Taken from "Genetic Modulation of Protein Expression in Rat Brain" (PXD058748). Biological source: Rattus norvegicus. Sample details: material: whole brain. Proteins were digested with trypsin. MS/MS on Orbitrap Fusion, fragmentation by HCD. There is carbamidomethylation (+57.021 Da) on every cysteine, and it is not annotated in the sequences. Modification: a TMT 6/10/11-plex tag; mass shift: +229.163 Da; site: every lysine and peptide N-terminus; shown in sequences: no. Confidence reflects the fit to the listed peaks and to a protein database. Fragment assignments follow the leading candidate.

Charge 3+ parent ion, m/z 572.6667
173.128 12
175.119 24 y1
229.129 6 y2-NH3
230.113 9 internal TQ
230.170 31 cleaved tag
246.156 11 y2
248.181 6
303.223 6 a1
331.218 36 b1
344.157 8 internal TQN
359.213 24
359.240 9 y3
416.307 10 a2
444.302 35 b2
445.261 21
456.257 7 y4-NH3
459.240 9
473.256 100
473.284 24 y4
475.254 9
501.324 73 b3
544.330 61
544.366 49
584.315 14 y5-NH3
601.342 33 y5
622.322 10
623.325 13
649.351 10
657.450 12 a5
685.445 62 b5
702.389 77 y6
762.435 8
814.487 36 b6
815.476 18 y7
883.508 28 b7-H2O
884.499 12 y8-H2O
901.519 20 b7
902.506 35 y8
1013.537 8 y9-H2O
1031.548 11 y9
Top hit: TLGALESLTQNLAR (99%)
Modifications: only the fixed ones; Matched intensity: 66%; Bonds covered: 12 of 13; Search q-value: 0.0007; Precursor neutral mass: 1714.978 Da; Stretches of unproven order: A4-L5